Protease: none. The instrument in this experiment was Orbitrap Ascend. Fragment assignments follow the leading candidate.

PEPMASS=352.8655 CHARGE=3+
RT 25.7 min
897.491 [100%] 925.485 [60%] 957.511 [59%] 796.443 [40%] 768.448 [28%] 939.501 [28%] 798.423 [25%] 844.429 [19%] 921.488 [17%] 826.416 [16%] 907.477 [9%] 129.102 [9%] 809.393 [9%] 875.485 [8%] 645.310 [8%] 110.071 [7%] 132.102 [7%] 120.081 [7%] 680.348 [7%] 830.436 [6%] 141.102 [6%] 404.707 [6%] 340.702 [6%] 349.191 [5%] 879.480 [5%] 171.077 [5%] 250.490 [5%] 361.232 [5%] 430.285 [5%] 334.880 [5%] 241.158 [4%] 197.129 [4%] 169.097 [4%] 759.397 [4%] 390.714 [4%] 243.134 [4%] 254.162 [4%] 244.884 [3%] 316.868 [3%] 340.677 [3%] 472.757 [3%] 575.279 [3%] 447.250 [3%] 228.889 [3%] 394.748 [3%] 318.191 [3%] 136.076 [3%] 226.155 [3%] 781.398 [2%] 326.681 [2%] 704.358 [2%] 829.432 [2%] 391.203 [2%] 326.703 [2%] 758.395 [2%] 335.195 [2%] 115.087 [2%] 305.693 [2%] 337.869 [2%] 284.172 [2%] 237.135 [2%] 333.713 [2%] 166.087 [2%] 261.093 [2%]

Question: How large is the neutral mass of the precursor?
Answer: Multiplying (m/z − 1.00728) by 3 gives a neutral mass of 1055.575 Da.

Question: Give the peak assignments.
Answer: 132.102 -> y1 +L, 704.358 -> y6, 957.511 -> y8 +PR, 197.129 -> b2 +VP, 305.693 -> b5(2+) +RTR, 796.443 -> b7 +GE, 925.485 -> b8 +E, 243.134 -> y2-18, 939.501 -> y8-18, 907.477 -> b8-18, 768.448 -> a7, 897.491 -> a8

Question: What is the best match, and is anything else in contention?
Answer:
1) VPRTRGEEL, 98%

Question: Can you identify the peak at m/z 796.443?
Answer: That's b7 at m/z 796.443, in other words the first 7 residues (VPRTRGE), charge 1+.

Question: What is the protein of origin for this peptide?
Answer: Synaptosomal-associated protein 47 (SNAP47, Q5SQN1), residues 159 to 167.